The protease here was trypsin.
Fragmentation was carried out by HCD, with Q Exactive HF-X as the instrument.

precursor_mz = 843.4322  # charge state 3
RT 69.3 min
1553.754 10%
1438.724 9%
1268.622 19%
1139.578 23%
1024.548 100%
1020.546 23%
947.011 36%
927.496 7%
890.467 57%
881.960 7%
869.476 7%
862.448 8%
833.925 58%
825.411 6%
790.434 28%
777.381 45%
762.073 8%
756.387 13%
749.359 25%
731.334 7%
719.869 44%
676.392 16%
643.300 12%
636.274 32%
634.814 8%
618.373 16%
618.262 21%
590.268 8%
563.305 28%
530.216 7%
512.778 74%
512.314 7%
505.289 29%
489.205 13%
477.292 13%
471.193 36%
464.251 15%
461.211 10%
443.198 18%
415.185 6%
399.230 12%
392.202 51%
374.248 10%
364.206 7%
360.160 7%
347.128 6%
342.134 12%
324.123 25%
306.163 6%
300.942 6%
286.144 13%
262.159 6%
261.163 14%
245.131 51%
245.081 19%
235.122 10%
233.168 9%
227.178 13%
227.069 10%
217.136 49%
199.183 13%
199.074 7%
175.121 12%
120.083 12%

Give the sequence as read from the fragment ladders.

Precursor record: m/z 843.4322 | charge 3+ | neutral mass 2527.275 Da.

The y series is read from the C-terminus and starts from water plus a proton (19.018):
y1 175.121: +156.103 = R
y2 306.163: +131.042 = M
y ion 563.305: +257.142 = a gap that may be E + K, or R + T (this step gives no order)
y ion 676.392: +113.087 = L/I
y ion 790.434: +114.042 = N
y ion 927.496: +137.062 = H
y ion 1024.548: +97.052 = P
y ion 1139.578: +115.030 = D
y ion 1268.622: +129.044 = E
y ion 1438.724: +170.102 = a gap that may be A + V, or G + L/I (this step gives no order)
y ion 1553.754: +115.030 = D
Step from the final y ion to the whole peptide (MH+): 974.53 = an unresolved gap

b series, N-terminal end first, starting from the mass of a proton (1.007):
b2 245.081: +244.074 = a gap that may be D + E, or M(+15.99) + P (this step gives no order)
b3 342.134: +97.053 = P
b4 489.205: +147.071 = F
b5 636.274: +147.069 = F
b6 749.359: +113.085 = L/I
b7 862.448: +113.089 = L/I

Given the precursor mass, the b ion at 862.448 and the y ion at 1553.754 break bonds that are 113.09 apart: L/I

Putting the steps together: (244.074 Da)PFFLLLD(170.102 Da)EDPHNL(257.142 Da)MR. This is not a full sequence. Mass does not tell L from I, so L stands for either.

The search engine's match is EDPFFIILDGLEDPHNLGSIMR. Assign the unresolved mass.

244.074 Da is ED, whose residues add up to 244.070.
170.102 Da is GL, whose residues add up to 170.106.
257.142 Da is GSI, whose residues add up to 257.138.
Whole peptide: calculated 2527.242 Da, measured 2527.275.

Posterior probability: 99%
Peak labels:
| m/z | ion |
|---|---|
| 120.083 | imm. F |
| 175.121 | y1 |
| 199.183 | II-CO internal |
| 227.069 | b2-H2O |
| 227.178 | II internal |
| 233.168 | FI-CO internal |
| 235.122 | PH internal |
| 245.081 | b2 |
| 245.131 | y4-NH3++ |
| 261.163 | FI internal |
| 286.144 | LDG internal |
| 306.163 | y2 |
| 324.123 | b3-H2O |
| 342.134 | b3 |
| 360.160 | DPF internal |
| 374.248 | FII internal |
| 392.202 | PFF internal |
| 399.230 | ILDG internal |
| 415.185 | DGLE internal |
| 461.211 | a4 |
| 464.251 | y8++ |
| 471.193 | b4-H2O |
| 489.205 | b4 |
| 505.289 | PFFI internal |
| 512.778 | y9++ |
| 563.305 | y5 |
| 618.262 | b5-H2O |
| 618.373 | PFFII internal |
| 634.814 | y11++ |
| 636.274 | b5 |
| 676.392 | y6 |
| 719.869 | y13++ |
| 749.359 | b6 |
| 762.073 | y20+++ |
| 777.381 | y14++ |
| 790.434 | y7 |
| 825.411 | y15-NH3++ |
| 833.925 | y15++ |
| 862.448 | b7 |
| 881.960 | y16-NH3++ |
| 890.467 | y16++ |
| 927.496 | y8 |
| 947.011 | y17++ |
| 1020.546 | y18++ |
| 1024.548 | y9 |
| 1139.578 | y10 |
| 1268.622 | y11 |
| 1438.724 | y13 |
| 1553.754 | y14 |